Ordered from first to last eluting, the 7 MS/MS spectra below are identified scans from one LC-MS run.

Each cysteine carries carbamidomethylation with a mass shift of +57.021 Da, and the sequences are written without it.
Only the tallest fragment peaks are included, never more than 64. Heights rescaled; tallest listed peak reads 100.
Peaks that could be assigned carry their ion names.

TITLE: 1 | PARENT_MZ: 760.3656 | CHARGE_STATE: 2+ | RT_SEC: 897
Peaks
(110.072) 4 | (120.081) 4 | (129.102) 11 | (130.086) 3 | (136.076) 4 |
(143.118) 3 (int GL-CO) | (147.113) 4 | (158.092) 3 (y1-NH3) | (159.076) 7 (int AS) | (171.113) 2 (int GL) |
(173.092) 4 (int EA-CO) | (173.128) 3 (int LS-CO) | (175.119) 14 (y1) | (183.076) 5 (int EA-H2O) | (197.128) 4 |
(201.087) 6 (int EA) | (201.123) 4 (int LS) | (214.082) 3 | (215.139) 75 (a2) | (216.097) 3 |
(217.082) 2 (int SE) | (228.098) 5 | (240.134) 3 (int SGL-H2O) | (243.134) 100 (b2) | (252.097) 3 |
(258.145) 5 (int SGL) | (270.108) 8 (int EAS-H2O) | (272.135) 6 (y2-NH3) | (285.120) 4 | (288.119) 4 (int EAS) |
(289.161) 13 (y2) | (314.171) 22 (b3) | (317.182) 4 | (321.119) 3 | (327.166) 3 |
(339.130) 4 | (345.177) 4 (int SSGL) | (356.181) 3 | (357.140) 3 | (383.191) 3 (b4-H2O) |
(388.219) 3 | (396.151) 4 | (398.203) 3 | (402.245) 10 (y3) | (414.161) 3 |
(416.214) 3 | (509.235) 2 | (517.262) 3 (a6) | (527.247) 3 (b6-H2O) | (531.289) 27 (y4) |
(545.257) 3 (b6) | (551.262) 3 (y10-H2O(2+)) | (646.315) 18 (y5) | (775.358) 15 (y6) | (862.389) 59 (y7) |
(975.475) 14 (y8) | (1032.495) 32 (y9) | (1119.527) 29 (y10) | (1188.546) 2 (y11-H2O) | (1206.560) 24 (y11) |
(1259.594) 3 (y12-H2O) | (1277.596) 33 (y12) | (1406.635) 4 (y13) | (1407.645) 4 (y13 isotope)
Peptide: IEASSGLSEDEINR
Confidence: 99%
Other contenders: none
PTMs: none
Mass error: +0.3 ppm

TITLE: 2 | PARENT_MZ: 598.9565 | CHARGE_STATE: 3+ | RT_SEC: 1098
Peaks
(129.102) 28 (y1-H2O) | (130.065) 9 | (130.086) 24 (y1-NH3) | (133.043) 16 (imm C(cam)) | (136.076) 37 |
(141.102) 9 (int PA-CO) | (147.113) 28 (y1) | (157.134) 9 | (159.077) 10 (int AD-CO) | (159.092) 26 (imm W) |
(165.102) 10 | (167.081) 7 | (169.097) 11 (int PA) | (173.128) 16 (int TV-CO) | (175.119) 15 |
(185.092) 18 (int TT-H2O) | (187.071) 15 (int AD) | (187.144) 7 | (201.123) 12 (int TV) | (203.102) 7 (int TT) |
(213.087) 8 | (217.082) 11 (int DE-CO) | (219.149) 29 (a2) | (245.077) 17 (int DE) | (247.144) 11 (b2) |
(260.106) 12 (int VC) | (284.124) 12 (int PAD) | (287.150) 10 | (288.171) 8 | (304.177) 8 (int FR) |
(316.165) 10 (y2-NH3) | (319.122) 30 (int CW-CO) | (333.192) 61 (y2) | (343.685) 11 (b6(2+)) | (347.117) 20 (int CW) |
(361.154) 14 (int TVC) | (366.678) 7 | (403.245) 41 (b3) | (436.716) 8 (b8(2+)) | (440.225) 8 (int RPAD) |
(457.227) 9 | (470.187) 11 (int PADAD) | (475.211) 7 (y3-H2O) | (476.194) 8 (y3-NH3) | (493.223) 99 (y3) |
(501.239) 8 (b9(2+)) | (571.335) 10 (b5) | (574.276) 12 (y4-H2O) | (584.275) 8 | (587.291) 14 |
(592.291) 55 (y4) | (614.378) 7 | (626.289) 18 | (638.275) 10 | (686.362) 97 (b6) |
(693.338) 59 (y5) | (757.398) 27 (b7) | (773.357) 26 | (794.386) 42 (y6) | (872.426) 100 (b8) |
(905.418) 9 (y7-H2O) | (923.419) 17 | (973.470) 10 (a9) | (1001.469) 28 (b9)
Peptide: VFRPADADETTVCWK
Confidence: 99%
Other contenders: none
PTMs: only the fixed ones
Mass error: +3.9 ppm

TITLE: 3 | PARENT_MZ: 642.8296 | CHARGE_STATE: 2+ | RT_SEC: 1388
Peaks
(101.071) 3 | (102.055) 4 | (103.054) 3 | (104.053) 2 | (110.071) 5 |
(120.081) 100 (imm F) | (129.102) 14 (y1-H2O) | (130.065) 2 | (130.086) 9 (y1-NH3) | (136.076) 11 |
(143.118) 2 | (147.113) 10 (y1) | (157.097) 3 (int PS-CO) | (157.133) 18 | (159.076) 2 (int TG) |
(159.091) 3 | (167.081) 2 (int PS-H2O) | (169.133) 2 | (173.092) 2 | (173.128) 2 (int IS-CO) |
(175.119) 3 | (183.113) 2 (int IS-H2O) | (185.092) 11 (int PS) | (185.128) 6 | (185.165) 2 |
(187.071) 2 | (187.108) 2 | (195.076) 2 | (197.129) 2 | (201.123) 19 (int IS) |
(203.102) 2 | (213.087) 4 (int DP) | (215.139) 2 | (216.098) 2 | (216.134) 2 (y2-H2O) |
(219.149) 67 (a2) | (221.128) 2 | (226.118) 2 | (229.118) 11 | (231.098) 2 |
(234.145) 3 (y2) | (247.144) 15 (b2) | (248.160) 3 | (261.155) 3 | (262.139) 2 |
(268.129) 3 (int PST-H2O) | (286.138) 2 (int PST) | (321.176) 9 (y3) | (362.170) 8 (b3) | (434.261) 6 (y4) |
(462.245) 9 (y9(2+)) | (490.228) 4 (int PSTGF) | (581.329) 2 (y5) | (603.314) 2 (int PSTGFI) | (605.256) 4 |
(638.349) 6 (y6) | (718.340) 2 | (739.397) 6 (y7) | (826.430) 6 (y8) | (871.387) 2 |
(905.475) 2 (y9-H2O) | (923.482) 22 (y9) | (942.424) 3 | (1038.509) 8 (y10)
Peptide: FVDPSTGFISSK
Confidence: 99%
Other contenders: none
PTMs: none
Mass error: +3.8 ppm

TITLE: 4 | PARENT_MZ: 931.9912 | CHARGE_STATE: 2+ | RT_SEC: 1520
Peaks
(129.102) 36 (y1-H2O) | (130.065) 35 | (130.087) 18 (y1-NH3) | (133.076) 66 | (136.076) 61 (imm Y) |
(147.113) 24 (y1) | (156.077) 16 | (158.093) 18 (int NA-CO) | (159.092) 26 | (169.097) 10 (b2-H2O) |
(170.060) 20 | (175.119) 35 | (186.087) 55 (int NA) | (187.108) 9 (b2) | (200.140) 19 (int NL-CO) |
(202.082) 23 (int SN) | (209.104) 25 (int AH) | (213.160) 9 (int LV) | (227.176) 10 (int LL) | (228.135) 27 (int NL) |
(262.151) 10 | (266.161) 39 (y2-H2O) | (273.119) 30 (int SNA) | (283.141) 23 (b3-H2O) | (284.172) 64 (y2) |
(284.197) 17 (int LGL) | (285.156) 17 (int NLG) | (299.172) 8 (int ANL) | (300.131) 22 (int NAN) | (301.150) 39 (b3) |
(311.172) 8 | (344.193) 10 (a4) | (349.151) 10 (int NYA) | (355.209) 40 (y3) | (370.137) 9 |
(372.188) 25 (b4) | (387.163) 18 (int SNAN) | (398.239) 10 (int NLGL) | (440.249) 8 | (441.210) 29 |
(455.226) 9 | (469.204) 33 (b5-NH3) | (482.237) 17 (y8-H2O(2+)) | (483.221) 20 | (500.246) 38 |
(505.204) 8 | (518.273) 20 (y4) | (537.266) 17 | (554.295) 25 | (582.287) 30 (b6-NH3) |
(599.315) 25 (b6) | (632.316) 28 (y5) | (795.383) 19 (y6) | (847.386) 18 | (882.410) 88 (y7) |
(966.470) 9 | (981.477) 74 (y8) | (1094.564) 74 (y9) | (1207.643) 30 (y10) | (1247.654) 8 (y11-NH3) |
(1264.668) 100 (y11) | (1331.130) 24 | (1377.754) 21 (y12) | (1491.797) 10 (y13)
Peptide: VSNANLGLLVSYNYAHK
Confidence: 99%
Other contenders: none
PTMs: none
Mass error: -0.4 ppm

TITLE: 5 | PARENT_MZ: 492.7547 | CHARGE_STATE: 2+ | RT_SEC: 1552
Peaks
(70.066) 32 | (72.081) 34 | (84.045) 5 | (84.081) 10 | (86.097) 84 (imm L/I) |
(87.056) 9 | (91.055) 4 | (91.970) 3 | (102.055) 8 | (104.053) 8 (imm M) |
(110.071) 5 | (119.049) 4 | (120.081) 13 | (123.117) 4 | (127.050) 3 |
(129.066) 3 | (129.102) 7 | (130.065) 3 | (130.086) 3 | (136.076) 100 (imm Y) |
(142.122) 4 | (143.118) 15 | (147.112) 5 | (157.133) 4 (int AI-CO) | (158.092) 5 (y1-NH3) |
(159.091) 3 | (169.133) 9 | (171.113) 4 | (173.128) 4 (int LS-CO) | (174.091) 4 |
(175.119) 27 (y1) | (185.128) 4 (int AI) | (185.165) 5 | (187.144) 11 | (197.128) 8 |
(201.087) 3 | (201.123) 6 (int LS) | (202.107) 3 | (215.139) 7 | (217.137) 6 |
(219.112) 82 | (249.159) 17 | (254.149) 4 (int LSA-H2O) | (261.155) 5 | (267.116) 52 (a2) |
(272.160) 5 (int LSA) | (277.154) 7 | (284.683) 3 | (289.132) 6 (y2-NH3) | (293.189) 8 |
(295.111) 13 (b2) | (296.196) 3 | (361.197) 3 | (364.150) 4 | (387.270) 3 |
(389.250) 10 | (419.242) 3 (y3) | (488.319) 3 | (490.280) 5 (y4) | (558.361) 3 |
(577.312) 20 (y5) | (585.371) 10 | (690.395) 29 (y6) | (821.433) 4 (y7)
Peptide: YMLSAIMR
Confidence: 99%
Other contenders: none
PTMs: none
Mass error: +1.6 ppm

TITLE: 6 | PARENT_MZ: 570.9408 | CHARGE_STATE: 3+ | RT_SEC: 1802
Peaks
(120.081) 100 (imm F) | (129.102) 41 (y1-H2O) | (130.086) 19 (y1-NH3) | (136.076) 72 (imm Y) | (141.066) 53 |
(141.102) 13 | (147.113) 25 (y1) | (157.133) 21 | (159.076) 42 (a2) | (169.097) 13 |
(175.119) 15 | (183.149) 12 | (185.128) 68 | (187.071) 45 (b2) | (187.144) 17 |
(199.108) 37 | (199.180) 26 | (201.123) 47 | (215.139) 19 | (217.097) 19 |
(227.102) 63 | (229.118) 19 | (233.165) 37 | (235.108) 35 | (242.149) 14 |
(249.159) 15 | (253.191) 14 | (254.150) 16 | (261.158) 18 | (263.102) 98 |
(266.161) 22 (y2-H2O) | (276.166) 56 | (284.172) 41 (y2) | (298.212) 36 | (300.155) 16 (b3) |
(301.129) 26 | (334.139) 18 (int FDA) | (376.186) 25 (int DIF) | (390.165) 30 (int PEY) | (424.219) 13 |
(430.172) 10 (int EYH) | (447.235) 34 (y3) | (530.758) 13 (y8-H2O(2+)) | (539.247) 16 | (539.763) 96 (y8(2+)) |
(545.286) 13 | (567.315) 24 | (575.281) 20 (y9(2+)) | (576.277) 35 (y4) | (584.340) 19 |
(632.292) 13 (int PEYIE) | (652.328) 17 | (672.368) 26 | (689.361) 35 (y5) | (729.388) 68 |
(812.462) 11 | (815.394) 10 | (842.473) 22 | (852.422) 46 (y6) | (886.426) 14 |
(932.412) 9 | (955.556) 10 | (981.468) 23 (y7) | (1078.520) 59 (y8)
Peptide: ADIFDAPEYIEYHK
Confidence: 99%
Other contenders: none
PTMs: none
Mass error: +4.0 ppm

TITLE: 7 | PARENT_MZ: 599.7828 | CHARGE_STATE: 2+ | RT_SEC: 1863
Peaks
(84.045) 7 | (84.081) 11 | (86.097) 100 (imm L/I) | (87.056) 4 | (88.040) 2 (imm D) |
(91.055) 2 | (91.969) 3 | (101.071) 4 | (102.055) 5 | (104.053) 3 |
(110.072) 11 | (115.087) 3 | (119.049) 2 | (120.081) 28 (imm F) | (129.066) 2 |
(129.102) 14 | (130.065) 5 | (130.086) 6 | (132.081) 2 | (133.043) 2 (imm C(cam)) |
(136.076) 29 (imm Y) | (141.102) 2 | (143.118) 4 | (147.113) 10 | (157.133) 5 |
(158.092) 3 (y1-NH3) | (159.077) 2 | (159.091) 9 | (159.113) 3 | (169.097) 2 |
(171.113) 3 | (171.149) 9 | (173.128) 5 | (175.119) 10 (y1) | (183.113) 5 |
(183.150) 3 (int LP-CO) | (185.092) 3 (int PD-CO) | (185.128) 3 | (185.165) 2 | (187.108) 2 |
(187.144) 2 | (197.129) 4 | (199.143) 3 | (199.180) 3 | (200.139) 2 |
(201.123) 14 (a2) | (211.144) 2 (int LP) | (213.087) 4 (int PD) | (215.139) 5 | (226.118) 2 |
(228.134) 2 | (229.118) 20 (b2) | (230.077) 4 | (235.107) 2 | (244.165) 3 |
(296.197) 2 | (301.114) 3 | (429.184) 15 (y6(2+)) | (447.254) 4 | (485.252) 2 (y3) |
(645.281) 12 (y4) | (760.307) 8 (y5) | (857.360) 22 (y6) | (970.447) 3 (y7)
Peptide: LDLPDCFYR
Confidence: 99%
Other contenders: none
PTMs: only the fixed ones
Mass error: +1.8 ppm

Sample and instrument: The protease here was trypsin. Instrument = Q Exactive; fragmentation = HCD.